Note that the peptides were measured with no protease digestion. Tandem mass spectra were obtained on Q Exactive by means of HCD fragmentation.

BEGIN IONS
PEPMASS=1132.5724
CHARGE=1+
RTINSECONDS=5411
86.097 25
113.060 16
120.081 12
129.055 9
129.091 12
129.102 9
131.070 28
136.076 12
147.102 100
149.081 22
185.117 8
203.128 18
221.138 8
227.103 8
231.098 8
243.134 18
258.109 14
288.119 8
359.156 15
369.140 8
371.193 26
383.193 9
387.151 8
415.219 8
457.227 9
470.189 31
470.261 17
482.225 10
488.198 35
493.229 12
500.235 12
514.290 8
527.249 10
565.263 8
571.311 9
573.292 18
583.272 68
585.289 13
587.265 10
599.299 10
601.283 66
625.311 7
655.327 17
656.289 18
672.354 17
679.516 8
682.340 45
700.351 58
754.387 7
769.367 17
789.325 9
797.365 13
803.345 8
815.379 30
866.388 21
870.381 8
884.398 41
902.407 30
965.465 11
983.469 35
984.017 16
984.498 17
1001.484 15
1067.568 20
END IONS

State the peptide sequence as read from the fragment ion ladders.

From precursor m/z 1132.5724 and charge 1+, the neutral mass comes to 1131.565 Da.

From the N-terminus, the b series, with one proton (1.007) as its origin:
b2 231.098: +230.091 = a gap that may be E + T, or M + V (this step gives no order)
b3 288.119: +57.021 = G
b4 359.156: +71.037 = A
b5 488.198: +129.042 = E
b6 601.283: +113.085 = L/I
b7 700.351: +99.068 = V
b8 815.379: +115.028 = D
b9 902.407: +87.028 = S
b10 1001.484: +99.077 = V
From the last b ion up to MH+ less water: 113.08 = L/I

Combined: [gap 230.091]GAELVDSVL. These steps give only the mass of each gap. Leu and Ile weigh the same, so both are written L.

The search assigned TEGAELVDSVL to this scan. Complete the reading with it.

- TE: calculated 230.090, observed 230.091
Its calculated mass is 1131.566 Da, and the precursor gives 1131.565.

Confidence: 99%
Fragment matches:
ion	m/z
Imm-L/I	86.097
b2	231.098
internal-EL	243.134
internal-EGA	258.109
b3	288.119
b4	359.156
internal-GAEL	371.193
internal-EGAE	387.151
y4-H2O	415.219
internal-ELVD	457.227
b5-H2O	470.189
b5	488.198
y5-H2O	514.290
a6	573.292
b6-H2O	583.272
b6	601.283
a7	672.354
b7-H2O	682.340
b7	700.351
b8-H2O	797.365
b8	815.379
b9-H2O	884.398
b9	902.407
b10-H2O	983.469
b10	1001.484